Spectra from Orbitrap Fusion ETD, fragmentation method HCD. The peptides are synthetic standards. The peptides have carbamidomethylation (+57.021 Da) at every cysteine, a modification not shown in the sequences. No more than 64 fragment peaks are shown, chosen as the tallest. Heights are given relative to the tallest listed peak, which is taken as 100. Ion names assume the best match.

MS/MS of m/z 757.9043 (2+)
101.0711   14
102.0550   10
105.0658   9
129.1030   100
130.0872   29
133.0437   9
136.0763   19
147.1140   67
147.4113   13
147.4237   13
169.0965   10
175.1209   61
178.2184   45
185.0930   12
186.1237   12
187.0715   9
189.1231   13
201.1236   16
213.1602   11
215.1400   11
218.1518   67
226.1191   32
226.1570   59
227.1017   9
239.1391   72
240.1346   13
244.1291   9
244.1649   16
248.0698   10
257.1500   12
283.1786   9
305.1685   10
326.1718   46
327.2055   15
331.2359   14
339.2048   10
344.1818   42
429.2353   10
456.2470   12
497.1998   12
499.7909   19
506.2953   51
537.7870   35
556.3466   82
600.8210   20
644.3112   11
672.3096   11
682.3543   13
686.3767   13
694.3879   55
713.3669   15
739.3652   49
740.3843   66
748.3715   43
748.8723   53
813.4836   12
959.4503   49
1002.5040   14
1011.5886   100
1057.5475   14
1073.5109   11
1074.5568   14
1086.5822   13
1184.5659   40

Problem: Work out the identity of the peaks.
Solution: 147.1140 -> y1 +K | 218.1518 -> y2 +A | 331.2359 -> y3 +I | 556.3466 -> y5 +PQ | 813.4836 -> y7 +KE | 1011.5886 -> y9 +PT | 506.2953 -> y9²⁺ | 686.3767 -> y12²⁺ +LSC | 257.1500 -> b2 +(+42.01)-TL | 344.1818 -> b3 +S | 959.4503 -> b8 | 1184.5659 -> b10 +PQ | 129.1030 -> y1-H2O | 130.0872 -> y1-NH3 | 201.1236 -> y2-NH3 | 239.1391 -> b2-H2O | 326.1718 -> b3-H2O | 226.1191 -> PQ internal | 227.1017 -> EP internal | 248.0698 -> SC internal | 327.2055 -> PTK internal | 339.2048 -> PQI internal | 456.2470 -> PTKE internal | 101.0711 -> imm Q | 102.0550 -> imm E | 133.0437 -> imm C(cam)

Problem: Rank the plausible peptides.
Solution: (+42.01)-TLSCPTKEPQIAK
Posterior probability: 90%

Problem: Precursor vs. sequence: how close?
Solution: m/z (calc) = 757.8978; error = +8.6 ppm.

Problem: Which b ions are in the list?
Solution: b2, b3, b8 and b10.

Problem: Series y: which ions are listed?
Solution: y1, y2, y3, y5, y7, y9 and y12.